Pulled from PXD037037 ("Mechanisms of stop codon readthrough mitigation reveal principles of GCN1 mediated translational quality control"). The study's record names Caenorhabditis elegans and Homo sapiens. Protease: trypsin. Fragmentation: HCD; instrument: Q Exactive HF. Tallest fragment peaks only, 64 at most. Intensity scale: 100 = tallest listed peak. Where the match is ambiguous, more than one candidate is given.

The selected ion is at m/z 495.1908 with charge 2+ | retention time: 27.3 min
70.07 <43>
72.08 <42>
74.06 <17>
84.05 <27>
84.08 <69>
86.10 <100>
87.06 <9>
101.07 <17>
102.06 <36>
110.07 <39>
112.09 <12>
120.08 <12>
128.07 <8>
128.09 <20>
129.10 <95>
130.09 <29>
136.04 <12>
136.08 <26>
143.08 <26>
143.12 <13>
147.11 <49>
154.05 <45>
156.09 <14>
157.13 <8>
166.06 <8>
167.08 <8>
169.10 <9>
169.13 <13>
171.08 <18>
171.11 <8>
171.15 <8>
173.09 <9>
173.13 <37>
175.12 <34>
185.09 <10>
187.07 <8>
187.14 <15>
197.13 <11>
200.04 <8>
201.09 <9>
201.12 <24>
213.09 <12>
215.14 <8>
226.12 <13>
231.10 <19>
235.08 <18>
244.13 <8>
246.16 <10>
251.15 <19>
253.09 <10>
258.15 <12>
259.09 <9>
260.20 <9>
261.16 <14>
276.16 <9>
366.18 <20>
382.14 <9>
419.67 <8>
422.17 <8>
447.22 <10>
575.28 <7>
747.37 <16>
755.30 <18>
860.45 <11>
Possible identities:
- SM(ox)FDAC(cam)N(deam)K (0.55)
Measured neutral mass: 988.367 Da
Assignments:
* 129.10 = y1-H2O
* 84.08 = imm(K-NH3)
* 147.11 = y1
* 130.09 = y1-NH3
* 235.08 = b2
* 755.30 = y6
* 171.08 = b2-CH4SO
* 120.08 = imm(F)
* 244.13 = y2-H2O
* 422.17 = y3